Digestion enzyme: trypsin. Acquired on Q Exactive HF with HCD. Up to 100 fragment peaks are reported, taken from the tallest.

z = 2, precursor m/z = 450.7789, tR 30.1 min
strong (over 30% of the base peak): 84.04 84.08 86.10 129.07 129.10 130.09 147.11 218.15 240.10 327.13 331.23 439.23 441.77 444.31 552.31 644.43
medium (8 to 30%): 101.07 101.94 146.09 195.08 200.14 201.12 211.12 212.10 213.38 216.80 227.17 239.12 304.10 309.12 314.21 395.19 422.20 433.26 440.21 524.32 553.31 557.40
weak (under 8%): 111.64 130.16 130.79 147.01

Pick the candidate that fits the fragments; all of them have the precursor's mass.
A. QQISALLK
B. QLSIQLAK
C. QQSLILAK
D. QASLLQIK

Answer: C (QQSLILAK).

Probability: 0.99
Marked peaks:
147.11	y1
218.15	y2
331.23	y3
444.31	y4
557.40	y5
644.43	y6
129.10	y1-H2O
130.09	y1-NH3
200.14	y2-H2O
201.12	y2-NH3
314.21	y3-NH3
239.12	b2-H2O
240.10	b2-NH3
327.13	b3-NH3
439.23	b4-H2O
440.21	b4-NH3
552.31	b5-H2O
553.31	b5-NH3
101.07	a1
441.77	precursor-H2O^2
227.17	int(LI)
84.04	imm. Q-NH3
84.08	imm. K-NH3
86.10	imm. L/I